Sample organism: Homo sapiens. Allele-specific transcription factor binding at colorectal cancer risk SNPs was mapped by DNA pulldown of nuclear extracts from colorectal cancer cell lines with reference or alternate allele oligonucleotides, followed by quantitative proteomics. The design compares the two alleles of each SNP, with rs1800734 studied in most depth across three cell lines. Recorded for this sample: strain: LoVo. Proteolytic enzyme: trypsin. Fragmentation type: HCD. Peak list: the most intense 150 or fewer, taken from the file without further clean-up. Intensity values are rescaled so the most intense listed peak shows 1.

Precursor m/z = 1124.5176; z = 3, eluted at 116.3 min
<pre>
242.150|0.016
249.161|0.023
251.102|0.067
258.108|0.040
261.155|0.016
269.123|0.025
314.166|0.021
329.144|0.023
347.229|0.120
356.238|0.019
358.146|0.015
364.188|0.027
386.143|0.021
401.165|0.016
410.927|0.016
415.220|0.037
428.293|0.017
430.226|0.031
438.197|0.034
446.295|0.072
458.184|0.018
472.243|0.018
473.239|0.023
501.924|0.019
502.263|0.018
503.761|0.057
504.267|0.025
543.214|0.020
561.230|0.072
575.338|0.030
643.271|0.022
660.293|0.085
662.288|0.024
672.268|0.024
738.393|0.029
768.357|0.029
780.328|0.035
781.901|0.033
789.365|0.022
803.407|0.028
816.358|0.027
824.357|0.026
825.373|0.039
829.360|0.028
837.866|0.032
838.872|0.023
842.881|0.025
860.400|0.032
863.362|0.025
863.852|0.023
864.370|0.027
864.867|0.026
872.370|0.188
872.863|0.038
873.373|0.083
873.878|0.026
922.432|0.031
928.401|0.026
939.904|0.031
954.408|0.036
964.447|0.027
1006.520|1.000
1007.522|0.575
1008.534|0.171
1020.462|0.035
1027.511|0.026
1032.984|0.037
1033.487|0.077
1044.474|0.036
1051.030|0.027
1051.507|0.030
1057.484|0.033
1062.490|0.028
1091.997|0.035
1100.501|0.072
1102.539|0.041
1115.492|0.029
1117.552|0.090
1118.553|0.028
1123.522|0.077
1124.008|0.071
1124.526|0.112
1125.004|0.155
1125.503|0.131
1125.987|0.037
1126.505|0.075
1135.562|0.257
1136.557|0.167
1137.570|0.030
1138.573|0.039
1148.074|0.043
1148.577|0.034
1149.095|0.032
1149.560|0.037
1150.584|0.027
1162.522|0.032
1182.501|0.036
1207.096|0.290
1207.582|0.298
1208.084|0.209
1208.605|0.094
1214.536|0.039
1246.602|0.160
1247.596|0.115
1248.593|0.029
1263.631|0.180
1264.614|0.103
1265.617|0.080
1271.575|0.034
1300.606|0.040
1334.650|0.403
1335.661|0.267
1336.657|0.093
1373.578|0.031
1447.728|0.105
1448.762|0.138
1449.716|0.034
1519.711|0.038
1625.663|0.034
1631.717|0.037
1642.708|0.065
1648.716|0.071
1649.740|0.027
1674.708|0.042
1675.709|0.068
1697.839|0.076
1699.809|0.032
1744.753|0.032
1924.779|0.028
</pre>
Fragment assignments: 251.10 internal-SY | 258.11 internal-QE | 269.12 internal-PGN | 314.17 b(3) | 329.14 internal-AQE | 347.23 y(3) | 364.19 internal-SYI | 415.22 b(4) | 428.29 y(4)-H2O | 446.30 y(4) | 503.76 y(9)²⁺ | 504.27 y(9)²⁺ isotope | 561.23 internal-PGNYE | 575.34 y(5) | 660.29 internal-PGNYEV | 738.39 y(6) | 829.36 b(15)-NH3²⁺ | 837.87 b(15)²⁺ | 872.37 b(16)-H2O²⁺ | 954.41 b(17)-NH3²⁺ | 1006.52 y(9) | 1007.52 y(9) isotope | 1008.53 y(9) 2nd isotope | 1100.50 b(9) | 1117.55 y(10)-H2O | 1118.55 y(10)-H2O isotope | 1135.56 y(10) | 1136.56 y(10) isotope | 1137.57 y(10) 2nd isotope | 1138.57 y(10) 3rd isotope | 1214.54 b(10) | 1246.60 y(11)-NH3 | 1247.60 y(11)-NH3 isotope | 1248.59 y(11)-NH3 2nd isotope | 1263.63 y(11) | 1271.58 b(11) | 1334.65 y(12) | 1335.66 y(12) isotope | 1336.66 y(12) 2nd isotope | 1447.73 y(13) | 1674.71 b(15) | 1675.71 b(15) isotope | 1697.84 y(15) | 1744.75 b(16)-NH3 | 1924.78 b(17)
Candidate: AEITFDDHK(+43.01)NGSC(+57.02)GVSYIAQEPGNYEVSIK
Match confidence: more likely than not
Other contenders: (+43.01)-AEITFDDHKNGSC(+57.02)GVSYIAQEPGNYEVSIK [less likely]
Protein's organism: Homo sapiens | Observed mass: 3370.531 Da